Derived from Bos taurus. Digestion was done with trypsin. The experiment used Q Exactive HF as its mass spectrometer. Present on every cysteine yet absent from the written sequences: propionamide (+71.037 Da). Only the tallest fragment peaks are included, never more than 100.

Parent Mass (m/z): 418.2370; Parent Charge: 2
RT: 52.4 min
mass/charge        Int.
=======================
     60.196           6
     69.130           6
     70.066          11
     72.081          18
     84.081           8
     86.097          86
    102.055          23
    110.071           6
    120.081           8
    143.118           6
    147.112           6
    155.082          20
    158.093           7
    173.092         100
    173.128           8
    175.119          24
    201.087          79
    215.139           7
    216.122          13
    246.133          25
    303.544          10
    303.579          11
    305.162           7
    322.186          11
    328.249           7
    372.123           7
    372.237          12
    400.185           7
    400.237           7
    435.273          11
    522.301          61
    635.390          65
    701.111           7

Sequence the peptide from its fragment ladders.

Given a precursor m/z of 418.2370 and a charge of 2+, the neutral mass equals 834.459 Da.

Reading the y ions from the C-terminus, with water plus a proton (19.018) as the start:
y1 175.119: +156.101 = R
y2 322.186: +147.067 = F
y3 435.273: +113.087 = L/I
y4 522.301: +87.028 = S
y5 635.390: +113.089 = L/I
Gap between the last y ion and the whole peptide (MH+): 200.08 = possibly A + E (order not shown)

Together the steps give [gap 200.08]LSLFR, with each open stretch written as its mass. L stands for leucine or isoleucine, which have the same mass.

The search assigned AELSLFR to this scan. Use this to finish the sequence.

Gap 200.08 -> AE (200.080)
Whole peptide: calculated 834.460 Da, measured 834.459.

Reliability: 99%
Peaks accounted for: 86.097 Imm-L/I, 102.055 Imm-E, 120.081 Imm-F, 158.093 y1-NH3, 173.092 a2, 175.119 y1, 201.087 b2, 305.162 y2-NH3, 322.186 y2, 435.273 y3, 522.301 y4, 635.390 y5